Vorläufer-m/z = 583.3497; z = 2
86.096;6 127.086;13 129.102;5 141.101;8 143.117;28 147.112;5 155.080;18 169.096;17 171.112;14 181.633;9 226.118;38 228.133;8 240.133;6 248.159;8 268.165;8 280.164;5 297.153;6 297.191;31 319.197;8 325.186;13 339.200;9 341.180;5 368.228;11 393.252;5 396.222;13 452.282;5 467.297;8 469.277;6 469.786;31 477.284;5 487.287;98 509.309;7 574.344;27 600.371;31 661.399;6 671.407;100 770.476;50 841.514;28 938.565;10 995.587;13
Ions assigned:
- 147.112: y1 +K
- 248.159: y2 +T
- 319.197: y3 +A
- 487.287: y5 +PA
- 600.371: y6 +I
- 671.407: y7 +A
- 770.476: y8 +V
- 841.514: y9 +A
- 938.565: y10 +P
- 469.786: y10^2
- 995.587: y11 +G
- 171.112: b2 +GI
- 228.133: b3 +G
- 325.186: b4 +P
- 396.222: b5 +A
- 129.102: y1-H2O
- 469.277: y5-H2O
- 477.284: b6-H2O
- 661.399: b8-H2O
- 143.117: a2
- 297.191: a4
- 368.228: a5
- 574.344: p-H2O^2
- 127.086: internal GP-CO
- 141.101: internal PA-CO
- 155.080: internal GP
- 169.096: internal PA
- 226.118: internal GPA
- 240.133: internal PAA
- 268.165: internal IGP
- 339.200: internal IGPA
- 341.180: internal PAAT
- 86.096: L/I immonium
Potential peptides:
1. GIGPAVAIPAATK (firm, 99%)
PTMs: none
Molecular formula: C53H92N14O15
Precursor error: -1.6 ppm
Share of listed intensity explained: 94%
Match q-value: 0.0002
Neutral mass: 1164.685 Da
Specificity: one end was not made by the enzyme
Order not shown by the fragments: G1-I2, P9-A10

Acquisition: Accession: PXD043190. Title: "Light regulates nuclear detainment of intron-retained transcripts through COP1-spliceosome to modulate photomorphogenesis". Organism: Arabidopsis thaliana. Sample details: genotype: DCS2 overexpression (YFP tag); treatment: immunoprecipitation bait DCS2 (YFP tag). Cleavage enzyme: trypsin. MS/MS on Orbitrap Fusion, fragmentation by HCD.